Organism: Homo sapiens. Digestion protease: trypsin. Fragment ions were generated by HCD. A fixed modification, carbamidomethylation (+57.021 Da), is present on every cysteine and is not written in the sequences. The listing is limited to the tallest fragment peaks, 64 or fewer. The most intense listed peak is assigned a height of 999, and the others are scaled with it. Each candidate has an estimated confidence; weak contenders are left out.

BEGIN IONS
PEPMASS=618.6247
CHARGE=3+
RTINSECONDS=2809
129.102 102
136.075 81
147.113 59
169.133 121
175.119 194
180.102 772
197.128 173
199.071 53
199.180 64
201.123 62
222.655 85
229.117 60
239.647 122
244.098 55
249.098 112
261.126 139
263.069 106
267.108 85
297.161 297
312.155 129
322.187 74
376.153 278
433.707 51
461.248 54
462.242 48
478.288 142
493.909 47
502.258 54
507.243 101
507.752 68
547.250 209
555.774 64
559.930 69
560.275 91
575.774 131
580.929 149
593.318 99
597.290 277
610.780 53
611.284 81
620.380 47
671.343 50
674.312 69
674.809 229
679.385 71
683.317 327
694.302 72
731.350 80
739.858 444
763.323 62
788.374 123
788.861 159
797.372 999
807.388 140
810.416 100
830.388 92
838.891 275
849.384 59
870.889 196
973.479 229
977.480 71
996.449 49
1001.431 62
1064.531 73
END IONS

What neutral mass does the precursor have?
Multiplying (m/z − 1.00728) by 3 gives a neutral mass of 1852.852 Da.

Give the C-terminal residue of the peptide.
R = arginine.

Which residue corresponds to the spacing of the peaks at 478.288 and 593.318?
The gap comes to 115.030. The residue that fits is aspartate (D), residue mass 115.027.

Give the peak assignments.
m/z 797.372: y13++
m/z 739.858: y12++
m/z 683.317: y11++
m/z 297.161: y4++
m/z 376.153: b3+
m/z 597.290: precursor-CH4SO+++
m/z 838.891: y14-CH4SO++
m/z 674.809: y11-NH3++
m/z 870.889: y14++
m/z 175.119: y1+
m/z 197.128: b2-CH4SO+
m/z 788.861: y13-NH3++
m/z 580.929: y14+++
m/z 478.288: y3+
m/z 261.126: b2+
m/z 575.774: y9++
m/z 312.155: b3-CH4SO+
m/z 788.374: y13-H2O++
m/z 239.647: y3++
m/z 263.069: internal M[Oxidation]D
m/z 507.243: y8++
m/z 593.318: y4+
m/z 731.350: y12-NH3++
m/z 322.187: y2+
m/z 674.312: y11-H2O++
m/z 201.123: internal DL-CO
m/z 229.117: internal DL
m/z 849.384: y7-NH3+
m/z 610.780: y10-NH3++
m/z 433.707: y7++
m/z 996.449: y8-NH3+

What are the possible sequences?
LM[Oxidation]DLQSHFGTDDRFR
Chance of being right: 99%
Also possible: none in contention